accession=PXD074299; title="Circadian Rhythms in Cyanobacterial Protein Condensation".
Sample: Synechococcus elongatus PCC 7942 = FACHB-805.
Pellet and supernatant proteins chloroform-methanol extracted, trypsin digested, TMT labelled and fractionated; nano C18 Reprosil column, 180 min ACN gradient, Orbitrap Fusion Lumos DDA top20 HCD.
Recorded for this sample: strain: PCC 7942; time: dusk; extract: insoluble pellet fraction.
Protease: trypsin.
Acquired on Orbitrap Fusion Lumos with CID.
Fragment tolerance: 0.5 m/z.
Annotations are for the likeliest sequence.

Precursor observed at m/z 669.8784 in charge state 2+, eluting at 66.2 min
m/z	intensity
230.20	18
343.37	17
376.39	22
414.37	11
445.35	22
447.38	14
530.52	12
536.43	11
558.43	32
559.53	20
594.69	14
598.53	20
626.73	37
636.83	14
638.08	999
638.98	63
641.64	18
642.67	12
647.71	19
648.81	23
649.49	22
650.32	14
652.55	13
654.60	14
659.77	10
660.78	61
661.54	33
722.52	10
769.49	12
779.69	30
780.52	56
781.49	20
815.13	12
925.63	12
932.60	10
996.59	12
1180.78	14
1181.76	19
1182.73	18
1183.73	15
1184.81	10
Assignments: 376.39 y1 +K(tmt); 649.49 y3 +LC(cam)
Best hit: (tmt)-LAM(ox)ELC(cam)K(tmt) (probable)
Mods: a TMT 6/10/11-plex tag on the N-terminus, oxidation on M3, carbamidomethylation on C6 and a TMT 6/10/11-plex tag on K7
Share of listed intensity explained: 2%
Bond coverage: 2 of 6